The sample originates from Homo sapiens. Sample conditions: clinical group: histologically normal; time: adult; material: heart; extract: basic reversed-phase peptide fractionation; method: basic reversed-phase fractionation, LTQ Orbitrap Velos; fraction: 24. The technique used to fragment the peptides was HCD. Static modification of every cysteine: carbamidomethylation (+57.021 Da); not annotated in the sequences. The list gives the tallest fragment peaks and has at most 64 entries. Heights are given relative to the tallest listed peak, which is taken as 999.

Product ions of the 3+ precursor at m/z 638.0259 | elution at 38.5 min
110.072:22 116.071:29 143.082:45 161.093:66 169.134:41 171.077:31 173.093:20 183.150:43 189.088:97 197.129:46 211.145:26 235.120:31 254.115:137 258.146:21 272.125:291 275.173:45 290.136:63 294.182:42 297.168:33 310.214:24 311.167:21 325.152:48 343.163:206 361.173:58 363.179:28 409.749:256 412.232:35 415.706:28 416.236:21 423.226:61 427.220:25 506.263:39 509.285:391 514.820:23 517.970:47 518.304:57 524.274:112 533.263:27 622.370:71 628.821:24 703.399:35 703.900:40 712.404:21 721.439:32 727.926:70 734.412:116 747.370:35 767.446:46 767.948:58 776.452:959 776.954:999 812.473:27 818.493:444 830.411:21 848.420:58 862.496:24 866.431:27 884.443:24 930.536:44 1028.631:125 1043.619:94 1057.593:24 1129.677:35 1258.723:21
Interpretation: STTAPPVQ[+0.9840]TPLPVIPHQK
Confidence: very strong, 99%
Could also be: none
Mass error: +4.9 ppm
Intensity explained: 82%
Bond coverage: 13 of 17
Taxon: Homo sapiens
Precursor neutral mass: 1911.056 Da
Residues the ladder does not order: S1-T2, P6-V7, P10-L11, Q17-K18
Interpreted peaks: y2 at 275.173 | y3 at 412.232 | y4 at 509.285 | y5 at 622.370 | y6 at 721.439 | y7 at 818.493 | y7^2+ at 409.749 | y9 at 1028.631 | y9^2+ at 514.820 | y10 at 1129.677 | y11 at 1258.723 | y13^2+ at 727.926 | y14^2+ at 776.452 | y16^2+ at 862.496 | b2 at 189.088 | b3 at 290.136 | b4 at 361.173 | b9 at 884.443 | y2-17 at 258.146 | y14-18^2+ at 767.446 | b2-18 at 171.077 | b3-18 at 272.125 | b4-18 at 343.163 | b9-18 at 866.431 | a2 at 161.093 | int PV-28 at 169.134 | int TA at 173.093 | int PL-28 at 183.150 | int PV at 197.129 | int PL at 211.145 | int PH at 235.120 | int PPV at 294.182 | int LPV at 310.214 | int PHQ at 363.179 | int PPVQ[+0.9840] at 423.226 | int PVQ[+0.9840]T at 427.220 | int PPVQ[+0.9840]T at 524.274 | H immonium at 110.072 | y14-18^2+ M+1 at 767.948 | y14^2+ M+1 at 776.954